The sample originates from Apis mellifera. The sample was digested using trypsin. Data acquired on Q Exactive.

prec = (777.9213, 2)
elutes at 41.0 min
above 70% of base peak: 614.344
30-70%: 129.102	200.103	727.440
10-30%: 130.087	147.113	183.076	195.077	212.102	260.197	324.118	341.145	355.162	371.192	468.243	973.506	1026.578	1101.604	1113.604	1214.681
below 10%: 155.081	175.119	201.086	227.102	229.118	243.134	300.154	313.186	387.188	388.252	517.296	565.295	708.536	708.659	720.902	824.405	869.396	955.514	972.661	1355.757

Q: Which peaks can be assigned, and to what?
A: 147.113 [y1], 260.197 [y2], 388.252 [y3], 517.296 [y4], 614.344 [y5], 727.440 [y6], 1026.578 [y9], 1113.604 [y10], 1355.757 [y12], 200.103 [b2], 313.186 [b3], 129.102 [y1-H2O], 130.087 [y1-NH3], 183.076 [b2-NH3], 227.102 [PE internal], 243.134 [LE internal], 300.154 [GEI internal], 355.162 [PEQ internal], 371.192 [QLE internal], 387.188 [LESG internal], 468.243 [LPEQ internal]

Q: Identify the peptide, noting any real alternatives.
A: AQLESGEILPEQIK
Estimated confidence: 99%
Next best: none found